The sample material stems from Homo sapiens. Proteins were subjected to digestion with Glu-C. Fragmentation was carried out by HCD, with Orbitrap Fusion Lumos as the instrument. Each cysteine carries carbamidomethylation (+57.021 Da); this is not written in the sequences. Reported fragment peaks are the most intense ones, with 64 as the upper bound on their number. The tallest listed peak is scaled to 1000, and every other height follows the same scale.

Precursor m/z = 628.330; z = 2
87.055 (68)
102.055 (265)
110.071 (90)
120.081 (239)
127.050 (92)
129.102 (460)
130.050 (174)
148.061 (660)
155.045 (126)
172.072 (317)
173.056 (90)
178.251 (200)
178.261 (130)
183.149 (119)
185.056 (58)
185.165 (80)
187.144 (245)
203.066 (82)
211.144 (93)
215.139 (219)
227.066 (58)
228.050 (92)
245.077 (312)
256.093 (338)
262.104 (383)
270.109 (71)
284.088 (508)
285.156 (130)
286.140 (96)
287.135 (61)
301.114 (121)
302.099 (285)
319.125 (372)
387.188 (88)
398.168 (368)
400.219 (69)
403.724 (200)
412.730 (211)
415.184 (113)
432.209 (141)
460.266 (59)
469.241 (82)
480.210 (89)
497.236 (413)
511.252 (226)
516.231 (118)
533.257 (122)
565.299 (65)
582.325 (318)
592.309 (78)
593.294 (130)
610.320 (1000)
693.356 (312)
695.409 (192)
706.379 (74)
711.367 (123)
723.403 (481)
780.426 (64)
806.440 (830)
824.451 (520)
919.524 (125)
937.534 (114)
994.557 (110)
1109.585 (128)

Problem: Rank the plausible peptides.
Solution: LPDGQVITIGNE (prob. 0.99)

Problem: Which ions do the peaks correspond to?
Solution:
* 610.320 = b6
* 806.440 = b8-H2O
* 148.061 = y1
* 824.451 = b8
* 723.403 = b7
* 497.236 = internal PDGQV
* 262.104 = y2
* 319.125 = y3
* 398.168 = internal PDGQ
* 582.325 = a6
* 172.072 = internal GN
* 245.077 = y2-NH3
* 302.099 = y3-NH3
* 102.055 = Imm-E
* 187.144 = internal IT-CO
* 511.252 = b5
* 215.139 = internal IT
* 695.409 = a7
* 130.050 = y1-H2O
* 432.209 = y4
* 593.294 = b6-NH3
* 285.156 = internal GQV
* 919.524 = b9-H2O
* 533.257 = y5
* 301.114 = y3-H2O
* 183.149 = a2
* 516.231 = y5-NH3
* 937.534 = b9
* 415.184 = y4-NH3
* 994.557 = b10
* 211.144 = b2
* 173.056 = internal DG
* 592.309 = b6-H2O
* 706.379 = b7-NH3
* 270.109 = internal PDG
* 87.055 = Imm-N

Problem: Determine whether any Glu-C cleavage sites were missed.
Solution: Missed cleavages: none.